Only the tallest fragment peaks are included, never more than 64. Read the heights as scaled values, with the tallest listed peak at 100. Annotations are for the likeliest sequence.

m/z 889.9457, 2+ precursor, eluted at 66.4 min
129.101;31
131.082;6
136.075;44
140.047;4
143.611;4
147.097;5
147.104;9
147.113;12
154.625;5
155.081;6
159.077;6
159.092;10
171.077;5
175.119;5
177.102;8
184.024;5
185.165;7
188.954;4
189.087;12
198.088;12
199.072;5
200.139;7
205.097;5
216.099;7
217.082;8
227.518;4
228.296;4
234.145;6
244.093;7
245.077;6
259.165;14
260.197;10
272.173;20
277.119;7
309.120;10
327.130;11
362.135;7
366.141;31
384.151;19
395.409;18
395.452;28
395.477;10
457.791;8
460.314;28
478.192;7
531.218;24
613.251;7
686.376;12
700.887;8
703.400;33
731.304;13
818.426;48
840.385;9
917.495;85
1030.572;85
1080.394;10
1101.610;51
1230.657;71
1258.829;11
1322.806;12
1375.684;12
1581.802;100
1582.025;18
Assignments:
y9	1030.57
y8	917.50
y11	1230.66
y10	1101.61
y7	818.43
y6	703.40
y1-H2O	129.10
y4	460.31
b6-H2O	531.22
b5-H2O	384.15
b8-H2O	731.30
y6-NH3	686.38
y1	147.11
b4-H2O	327.13
y2	260.20
internal GF-CO	177.10
b3	244.09
internal FE	277.12
a3	216.10
a2	159.08
internal GF	205.10
Leading candidate: EGGTGFEAIVDQDSLLK (confidence 0.99)
Modifications: none | Calculated mass: 1777.8734 Da | Error: +1.9 ppm | Explained intensity: 52% | Bonds covered: 10 of 16 | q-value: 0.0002 | Protein's organism: Schistosoma mansoni

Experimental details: Material from Schistosoma mansoni was analysed. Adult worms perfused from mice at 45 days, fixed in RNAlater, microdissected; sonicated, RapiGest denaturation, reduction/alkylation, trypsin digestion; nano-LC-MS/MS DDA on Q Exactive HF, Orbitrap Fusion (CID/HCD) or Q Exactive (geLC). The sample: material: esophageal fragment; time: adult, 45 days after mouse infection. Protein digestion was performed with trypsin.